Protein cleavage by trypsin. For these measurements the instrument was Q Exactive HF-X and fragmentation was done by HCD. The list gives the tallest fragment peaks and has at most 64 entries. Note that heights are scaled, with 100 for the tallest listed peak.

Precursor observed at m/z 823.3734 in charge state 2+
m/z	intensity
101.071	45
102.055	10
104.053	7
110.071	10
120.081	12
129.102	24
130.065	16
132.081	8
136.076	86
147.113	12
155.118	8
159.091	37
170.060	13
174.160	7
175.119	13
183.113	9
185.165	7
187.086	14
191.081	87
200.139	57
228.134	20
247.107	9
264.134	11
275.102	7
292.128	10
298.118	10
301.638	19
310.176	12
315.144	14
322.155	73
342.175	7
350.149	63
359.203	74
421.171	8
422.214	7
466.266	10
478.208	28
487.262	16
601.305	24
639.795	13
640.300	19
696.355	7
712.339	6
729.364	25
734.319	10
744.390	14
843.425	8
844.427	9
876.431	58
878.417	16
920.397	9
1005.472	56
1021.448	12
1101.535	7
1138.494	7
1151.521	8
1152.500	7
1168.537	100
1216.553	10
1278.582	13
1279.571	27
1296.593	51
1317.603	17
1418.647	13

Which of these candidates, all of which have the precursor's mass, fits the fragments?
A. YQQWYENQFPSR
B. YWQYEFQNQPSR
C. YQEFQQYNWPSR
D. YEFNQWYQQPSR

The answer is B. Matches among the b and y ions: 3 for A, 11 for B, 4 for C and 3 for D.

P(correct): 0.99
Annotated peaks:
101.07 → Imm-Q
102.06 → Imm-E
120.08 → Imm-F
136.08 → Imm-Y
159.09 → Imm-W
175.12 → y1
264.13 → internal QY-CO
292.13 → internal QY
315.14 → internal WQ
322.16 → a2
342.18 → y3-NH3
350.15 → b2
359.20 → y3
421.17 → internal QYE
478.21 → b3
487.26 → y4
601.31 → y5
639.80 → y10-H2O(2+)
640.30 → y10-H2O(2+) iso1
712.34 → y6-NH3
729.36 → y6
876.43 → y7
1005.47 → y8
1168.54 → y9
1278.58 → y10-H2O
1279.57 → y10-NH3
1296.59 → y10